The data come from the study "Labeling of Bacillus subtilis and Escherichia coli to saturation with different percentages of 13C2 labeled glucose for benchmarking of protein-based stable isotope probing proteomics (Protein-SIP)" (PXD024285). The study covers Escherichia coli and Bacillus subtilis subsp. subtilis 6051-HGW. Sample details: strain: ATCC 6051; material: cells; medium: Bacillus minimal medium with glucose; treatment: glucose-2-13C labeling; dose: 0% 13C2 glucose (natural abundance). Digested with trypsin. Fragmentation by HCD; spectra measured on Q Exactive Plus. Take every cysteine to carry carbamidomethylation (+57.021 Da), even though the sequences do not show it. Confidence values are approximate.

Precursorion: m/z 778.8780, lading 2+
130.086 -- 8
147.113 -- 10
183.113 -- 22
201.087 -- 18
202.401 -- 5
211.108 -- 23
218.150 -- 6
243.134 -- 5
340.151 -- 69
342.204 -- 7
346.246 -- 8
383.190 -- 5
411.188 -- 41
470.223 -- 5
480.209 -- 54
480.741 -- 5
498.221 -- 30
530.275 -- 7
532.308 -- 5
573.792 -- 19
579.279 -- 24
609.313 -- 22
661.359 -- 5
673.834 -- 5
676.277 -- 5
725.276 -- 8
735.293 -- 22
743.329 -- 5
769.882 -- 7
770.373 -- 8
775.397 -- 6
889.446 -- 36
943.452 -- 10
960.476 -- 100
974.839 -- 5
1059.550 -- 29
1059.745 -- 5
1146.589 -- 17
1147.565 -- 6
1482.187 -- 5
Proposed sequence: (-17.03)-QVEASVANNEADKAK
How sure: 99%
Alternative assignments: none close
Modified residues: cyclisation to pyroglutamate on the N-terminus | Calculated mass: 1555.7478 Da | Intensity explained: 88% | Backbone bonds with an ion: 12 of 14 | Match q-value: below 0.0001 | Organism: Bacillus subtilis | Observed mass: 1555.741 Da | Residues whose order the peaks leave open: Q1-V2, A11-D12
Assigned peaks: 130.086 -> y1-NH3, 147.113 -> y1, 183.113 -> a2, 201.087 -> int(EA), 211.108 -> b2, 218.150 -> y2, 340.151 -> b3, 346.246 -> y3, 411.188 -> b4, 470.223 -> a5, 480.209 -> b5-H2O, 480.741 -> y9^2, 498.221 -> b5, 530.275 -> y10^2, 532.308 -> y5, 573.792 -> y11^2, 579.279 -> b6-H2O, 609.313 -> y12^2, 661.359 -> y6, 673.834 -> y13^2, 769.882 -> precursor-H2O^2, 770.373 -> precursor-NH3^2, 775.397 -> y7, 889.446 -> y8, 943.452 -> y9-NH3, 960.476 -> y9, 1059.550 -> y10, 1146.589 -> y11